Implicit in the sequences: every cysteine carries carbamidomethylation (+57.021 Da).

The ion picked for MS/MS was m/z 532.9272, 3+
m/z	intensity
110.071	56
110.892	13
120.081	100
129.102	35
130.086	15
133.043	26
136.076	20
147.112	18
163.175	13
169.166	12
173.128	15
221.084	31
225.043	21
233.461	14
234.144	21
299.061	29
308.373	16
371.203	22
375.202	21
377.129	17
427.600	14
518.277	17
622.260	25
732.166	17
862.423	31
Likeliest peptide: CSFLNIACLFHSK
How sure: near certain, 99%
Other possibilities: none
Precursor mass error: +0.6 ppm
Matched intensity: 65%
Backbone bonds with an ion: 6 of 12
Order not shown by the fragments: C1-N5, A7-L9
Fragment matches: 147.112: y(1) | 234.144: y(2) | 371.203: y(3) | 518.277: y(4) | 862.423: y(7) | 622.260: b(5) | 129.102: y(1)-H2O | 130.086: y(1)-NH3 | 377.129: b(3)-H2O | 133.043: a(1) | 375.202: int(FLN) | 110.071: immonium H | 120.081: immonium F

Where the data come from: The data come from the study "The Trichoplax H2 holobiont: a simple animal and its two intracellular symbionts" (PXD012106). Origin (species): Trichoplax sp. H2. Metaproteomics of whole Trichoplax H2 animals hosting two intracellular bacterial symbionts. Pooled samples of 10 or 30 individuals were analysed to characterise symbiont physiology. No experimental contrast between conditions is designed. Sample details: material: whole animals. The proteins underwent trypsin digestion. Instrument used: Q Exactive. Fragmentation used: HCD.